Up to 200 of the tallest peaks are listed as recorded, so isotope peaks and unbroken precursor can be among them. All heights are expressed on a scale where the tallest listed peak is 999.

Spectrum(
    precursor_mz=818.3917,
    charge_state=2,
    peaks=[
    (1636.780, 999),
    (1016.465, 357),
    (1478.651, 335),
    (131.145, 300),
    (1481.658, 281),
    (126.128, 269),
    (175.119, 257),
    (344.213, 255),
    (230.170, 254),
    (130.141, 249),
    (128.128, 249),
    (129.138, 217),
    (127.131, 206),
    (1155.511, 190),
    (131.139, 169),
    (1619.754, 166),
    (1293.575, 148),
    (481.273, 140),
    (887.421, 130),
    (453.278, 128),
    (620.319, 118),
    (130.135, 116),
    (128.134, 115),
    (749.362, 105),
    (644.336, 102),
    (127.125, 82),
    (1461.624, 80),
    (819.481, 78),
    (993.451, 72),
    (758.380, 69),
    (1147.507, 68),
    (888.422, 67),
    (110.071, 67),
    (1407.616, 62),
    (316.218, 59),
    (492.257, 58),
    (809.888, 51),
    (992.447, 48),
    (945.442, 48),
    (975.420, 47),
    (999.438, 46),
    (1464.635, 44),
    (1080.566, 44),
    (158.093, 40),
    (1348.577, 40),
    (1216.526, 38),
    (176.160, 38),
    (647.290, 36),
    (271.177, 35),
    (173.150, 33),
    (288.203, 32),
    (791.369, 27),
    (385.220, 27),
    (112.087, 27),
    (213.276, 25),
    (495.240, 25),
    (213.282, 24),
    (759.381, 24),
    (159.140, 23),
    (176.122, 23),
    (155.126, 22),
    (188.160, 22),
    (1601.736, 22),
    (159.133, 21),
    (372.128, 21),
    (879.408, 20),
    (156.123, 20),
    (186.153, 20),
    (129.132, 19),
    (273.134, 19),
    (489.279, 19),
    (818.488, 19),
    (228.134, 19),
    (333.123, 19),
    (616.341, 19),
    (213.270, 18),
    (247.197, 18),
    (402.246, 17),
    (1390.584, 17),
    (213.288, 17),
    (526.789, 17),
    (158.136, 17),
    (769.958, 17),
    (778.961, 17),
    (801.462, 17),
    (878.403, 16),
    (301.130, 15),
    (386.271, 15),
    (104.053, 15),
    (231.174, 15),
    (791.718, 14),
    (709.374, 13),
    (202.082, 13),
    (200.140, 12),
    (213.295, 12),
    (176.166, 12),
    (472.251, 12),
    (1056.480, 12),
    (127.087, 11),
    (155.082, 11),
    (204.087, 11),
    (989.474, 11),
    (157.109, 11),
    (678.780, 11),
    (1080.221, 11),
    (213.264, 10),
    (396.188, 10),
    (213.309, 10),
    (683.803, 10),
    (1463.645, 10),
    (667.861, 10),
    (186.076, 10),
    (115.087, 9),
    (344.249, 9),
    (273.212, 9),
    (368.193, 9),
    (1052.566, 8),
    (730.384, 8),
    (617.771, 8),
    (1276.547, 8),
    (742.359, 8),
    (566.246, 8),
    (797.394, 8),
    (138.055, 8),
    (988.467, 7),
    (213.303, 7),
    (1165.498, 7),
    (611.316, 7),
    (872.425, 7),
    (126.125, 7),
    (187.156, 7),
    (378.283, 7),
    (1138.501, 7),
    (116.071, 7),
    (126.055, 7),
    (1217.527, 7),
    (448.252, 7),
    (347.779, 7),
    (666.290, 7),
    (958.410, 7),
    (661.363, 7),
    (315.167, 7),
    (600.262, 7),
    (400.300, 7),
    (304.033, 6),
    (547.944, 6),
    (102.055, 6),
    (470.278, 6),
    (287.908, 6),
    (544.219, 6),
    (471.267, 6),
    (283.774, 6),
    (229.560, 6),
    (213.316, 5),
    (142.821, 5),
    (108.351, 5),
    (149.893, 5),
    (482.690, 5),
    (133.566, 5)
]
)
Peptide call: (tmt)-NHYNEEMSNLR, confident
Precursor error: +0.9 ppm | Bonds covered: 10 of 10 | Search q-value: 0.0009 | Source protein: Desmoplakin (DSP, P15924) | Protein's organism: Homo sapiens | Measured neutral mass: 1634.769 Da
Ions assigned: 102.055 = imm E; 104.053 = imm M; 110.071 = imm H; 112.087 = imm R-NH3; 126.125 = tag reporter; 126.128 = tag reporter; 127.125 = tag reporter; 127.131 = tag reporter; 128.128 = tag reporter; 128.134 = tag reporter; 129.132 = tag reporter; 129.138 = tag reporter; 130.135 = tag reporter; 130.141 = tag reporter; 131.139 = tag reporter; 131.145 = tag reporter; 157.109 = y1-H2O; 158.093 = y1-NH3; 175.119 = y1; 176.122 = y1 13C; 200.140 = internal-NL-CO; 202.082 = internal-SN; 228.134 = internal-NL; 230.170 = cleaved tag; 231.174 = cleaved tag 13C; 271.177 = y2-NH3; 273.134 = internal-HY-CO; 288.203 = y2; 301.130 = internal-HY; 315.167 = internal-SNL; 316.218 = a1; 333.123 = internal-MSN; 344.213 = b1; 385.220 = y3-NH3; 402.246 = y3; 453.278 = a2; 471.267 = y4-H2O; 472.251 = y4-NH3; 481.273 = b2; 489.279 = y4; 544.219 = internal-HYNE; 616.341 = a3; 617.771 = b8++; 620.319 = y5; 644.336 = b3; 730.384 = a4; 749.362 = y6; 758.380 = b4; 759.381 = b4 13C; 878.403 = y7; 887.421 = b5; 888.422 = b5 13C; 975.420 = y8-NH3; 988.467 = a6; 992.447 = y8; 999.438 = b6-NH3; 1016.465 = b6; 1147.507 = b7; 1155.511 = y9; 1216.526 = b8-H2O; 1217.527 = b8-H2O 13C; 1348.577 = b9

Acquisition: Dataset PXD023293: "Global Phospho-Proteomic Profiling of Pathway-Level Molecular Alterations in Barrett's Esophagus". Sampled organism(s): Homo sapiens. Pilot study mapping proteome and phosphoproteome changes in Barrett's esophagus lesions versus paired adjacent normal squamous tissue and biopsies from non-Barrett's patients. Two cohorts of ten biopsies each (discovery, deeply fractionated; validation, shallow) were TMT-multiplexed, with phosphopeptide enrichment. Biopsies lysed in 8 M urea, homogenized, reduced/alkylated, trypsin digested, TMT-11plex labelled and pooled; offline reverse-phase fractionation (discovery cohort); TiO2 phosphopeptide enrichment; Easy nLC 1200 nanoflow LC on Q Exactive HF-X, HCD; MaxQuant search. The protein sample was treated with trypsin for digestion. The instrument used was Q Exactive HF-X. The peak lists were processed by MaxQuant, which moves fragments of known charge to their 1+ m/z.